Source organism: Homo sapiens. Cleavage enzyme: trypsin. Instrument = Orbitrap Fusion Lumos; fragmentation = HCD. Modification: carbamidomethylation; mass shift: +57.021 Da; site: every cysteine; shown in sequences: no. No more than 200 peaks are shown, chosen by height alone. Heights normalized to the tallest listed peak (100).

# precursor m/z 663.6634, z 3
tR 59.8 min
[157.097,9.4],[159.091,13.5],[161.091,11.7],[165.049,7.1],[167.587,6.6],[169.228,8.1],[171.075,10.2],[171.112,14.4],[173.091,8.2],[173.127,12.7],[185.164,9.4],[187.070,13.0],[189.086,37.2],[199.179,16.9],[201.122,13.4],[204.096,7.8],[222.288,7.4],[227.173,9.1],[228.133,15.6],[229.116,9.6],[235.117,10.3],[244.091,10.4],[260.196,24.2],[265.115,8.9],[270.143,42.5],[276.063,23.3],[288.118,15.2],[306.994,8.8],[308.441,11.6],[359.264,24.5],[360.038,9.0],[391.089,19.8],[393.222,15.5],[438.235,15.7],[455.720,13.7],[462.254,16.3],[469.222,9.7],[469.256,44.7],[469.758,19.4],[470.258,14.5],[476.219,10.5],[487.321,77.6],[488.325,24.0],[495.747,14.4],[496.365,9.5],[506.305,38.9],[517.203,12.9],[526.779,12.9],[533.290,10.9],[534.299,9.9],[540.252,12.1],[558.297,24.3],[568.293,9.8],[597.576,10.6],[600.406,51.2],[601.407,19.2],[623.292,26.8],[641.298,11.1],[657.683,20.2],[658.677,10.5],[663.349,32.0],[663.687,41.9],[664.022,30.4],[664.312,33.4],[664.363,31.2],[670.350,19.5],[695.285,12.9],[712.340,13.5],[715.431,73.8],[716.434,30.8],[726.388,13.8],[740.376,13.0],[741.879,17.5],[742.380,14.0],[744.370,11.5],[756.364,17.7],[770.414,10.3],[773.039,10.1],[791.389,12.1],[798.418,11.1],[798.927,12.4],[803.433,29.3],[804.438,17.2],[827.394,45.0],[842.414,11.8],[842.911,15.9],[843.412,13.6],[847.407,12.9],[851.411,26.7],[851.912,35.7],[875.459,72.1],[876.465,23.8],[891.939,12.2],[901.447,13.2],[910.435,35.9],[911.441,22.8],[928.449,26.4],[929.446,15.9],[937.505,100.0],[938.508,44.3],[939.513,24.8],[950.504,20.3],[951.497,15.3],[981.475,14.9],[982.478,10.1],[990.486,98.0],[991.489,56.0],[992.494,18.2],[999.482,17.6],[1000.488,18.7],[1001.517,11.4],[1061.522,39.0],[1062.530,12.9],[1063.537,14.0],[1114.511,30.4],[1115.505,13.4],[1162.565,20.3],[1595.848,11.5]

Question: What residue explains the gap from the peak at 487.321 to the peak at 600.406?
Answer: That is a gap of 113.085, so it matches leucine or isoleucine (L/I) (residue mass 113.084).

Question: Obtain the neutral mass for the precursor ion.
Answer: By the relation M = (m/z − 1.00728) × 3, M is 1987.968 Da.

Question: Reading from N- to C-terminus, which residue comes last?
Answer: K (lysine).

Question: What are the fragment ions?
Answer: 161.091: a2, 171.075: b2-H2O, 171.112: int. LG, 173.091: int. AT, 173.127: int. TV-CO, 187.070: int. AD, 189.086: b2, 201.122: int. TV, 228.133: int. GAV, 229.116: int. DL, 235.117: int. PH, 260.196: y2, 270.143: b3-H2O, 276.063: int. DC, 288.118: int. TAD, 359.264: y3, 391.089: int. DCD, 438.235: y8++, 455.720: b9-H2O++, 487.321: y5, 488.325: y5 13C, 495.747: y9++, 540.252: int. PHAYA, 600.406: y6, 601.407: y6 13C, 641.298: int. PHAYAT, 695.285: b13++, 715.431: y7, 716.434: y7 13C, 756.364: b7, 827.394: b8, 842.414: y16-H2O++, 842.911: y16-H2O++ 13C, 843.412: y16-H2O++ 13C2, 851.411: y16++, 851.912: y16++ 13C, 875.459: y8, 876.465: y8 13C, 891.939: y17-H2O++, 910.435: b9-H2O, 911.441: b9-H2O 13C, 928.449: b9, 929.446: b9 13C, 981.475: b10-H2O, 982.478: b10-H2O 13C, 990.486: y9, 991.489: y9 13C, 992.494: y9 13C2, 999.482: b10, 1000.488: b10 13C, 1061.522: y10, 1062.530: y10 13C, 1063.537: y10 13C2, 1114.511: b11, 1115.505: b11 13C, 1162.565: y11

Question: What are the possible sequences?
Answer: STVPHAYATADCDLGAVLK
Estimated confidence: very strong